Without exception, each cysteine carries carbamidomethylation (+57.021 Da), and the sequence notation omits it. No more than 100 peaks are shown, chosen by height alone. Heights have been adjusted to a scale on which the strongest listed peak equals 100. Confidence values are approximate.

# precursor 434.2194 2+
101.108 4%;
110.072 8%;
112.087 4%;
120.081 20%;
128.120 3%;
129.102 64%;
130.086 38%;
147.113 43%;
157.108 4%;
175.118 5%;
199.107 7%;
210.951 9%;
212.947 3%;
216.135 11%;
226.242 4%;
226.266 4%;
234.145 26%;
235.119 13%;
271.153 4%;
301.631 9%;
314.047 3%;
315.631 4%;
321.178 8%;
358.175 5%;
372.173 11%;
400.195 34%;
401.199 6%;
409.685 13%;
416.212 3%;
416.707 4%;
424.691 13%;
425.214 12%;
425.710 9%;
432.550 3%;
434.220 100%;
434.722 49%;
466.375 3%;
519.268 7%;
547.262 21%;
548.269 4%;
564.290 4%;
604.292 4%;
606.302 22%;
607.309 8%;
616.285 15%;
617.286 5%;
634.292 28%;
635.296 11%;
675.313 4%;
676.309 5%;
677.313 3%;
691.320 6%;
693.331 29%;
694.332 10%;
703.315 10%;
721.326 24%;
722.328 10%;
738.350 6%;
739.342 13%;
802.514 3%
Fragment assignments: 101.11 K immonium, 112.09 R-NH3 immonium, 120.08 F immonium, 129.10 y1-H2O, 130.09 y1-NH3, 147.11 y1, 216.14 y2-H2O, 234.15 y2, 271.15 b2, 321.18 y3, 400.20 b3, 401.20 b3 M+1, 425.21 parent-H2O++, 425.71 parent-NH3++, 434.22 parent++, 434.72 parent++ M+1, 519.27 a4, 547.26 b4, 548.27 b4 M+1, 606.30 a5, 607.31 a5 M+1, 616.29 b5-H2O, 617.29 b5-H2O M+1, 634.29 b5, 635.30 b5 M+1, 693.33 a6, 694.33 a6 M+1, 703.32 b6-H2O, 721.33 b6, 722.33 b6 M+1
Suggested sequence: RNEFSSK, 95%
Monoisotopic mass: 866.4246 Da | Precursor error: -0.4 ppm | Explained intensity: 78% | Backbone bonds with an ion: 5 of 6 | Precursor neutral mass: 866.424 Da | Residues whose order the peaks leave open: R1-N2

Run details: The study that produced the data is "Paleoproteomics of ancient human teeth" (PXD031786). Sampled organism(s): Homo sapiens. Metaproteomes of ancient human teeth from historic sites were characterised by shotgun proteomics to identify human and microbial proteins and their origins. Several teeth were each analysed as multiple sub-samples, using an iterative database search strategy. Recorded for this sample: material: ancient tooth. Proteins were proteolysed with trypsin. Data acquired on Orbitrap Exploris 480.